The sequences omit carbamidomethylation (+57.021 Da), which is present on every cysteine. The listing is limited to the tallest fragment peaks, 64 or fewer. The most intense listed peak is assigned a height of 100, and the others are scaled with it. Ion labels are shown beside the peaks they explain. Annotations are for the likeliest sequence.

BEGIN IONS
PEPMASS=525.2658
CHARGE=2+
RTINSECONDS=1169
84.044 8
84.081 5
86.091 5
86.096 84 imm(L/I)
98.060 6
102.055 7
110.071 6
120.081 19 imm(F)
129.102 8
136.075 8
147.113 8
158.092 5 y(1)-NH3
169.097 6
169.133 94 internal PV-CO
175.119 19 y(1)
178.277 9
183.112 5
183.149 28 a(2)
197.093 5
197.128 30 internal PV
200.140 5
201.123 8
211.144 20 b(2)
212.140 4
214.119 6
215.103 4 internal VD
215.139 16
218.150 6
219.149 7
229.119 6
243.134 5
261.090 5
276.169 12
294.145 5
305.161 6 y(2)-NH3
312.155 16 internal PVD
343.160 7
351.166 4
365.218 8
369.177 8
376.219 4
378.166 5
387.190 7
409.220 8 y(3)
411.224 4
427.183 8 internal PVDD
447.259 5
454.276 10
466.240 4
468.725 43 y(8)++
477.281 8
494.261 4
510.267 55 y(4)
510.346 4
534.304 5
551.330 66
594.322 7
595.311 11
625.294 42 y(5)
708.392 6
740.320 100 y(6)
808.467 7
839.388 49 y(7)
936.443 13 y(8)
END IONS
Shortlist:
1) LPVDDTSFR [confident, 99%]
Modified residues: none; Elemental formula: C46H72N12O16; Calculated monoisotopic mass: 1048.5189 Da; Error: -1.8 ppm; Share of listed intensity explained: 64%; Bond coverage: 7 of 8; Protein: Fatty acid synthase (FASN, P49327); Protein positions: 1415-1423; Species: Homo sapiens; Measured neutral mass: 1048.517 Da

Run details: Material from Homo sapiens was analysed. Recorded for this sample: material: conditioned medium; strain: leader subpopulation. Peptides were produced with trypsin as the protease. Spectra from Thermo Orbitrap Fusion Lumos Tribrid, fragmentation method HCD.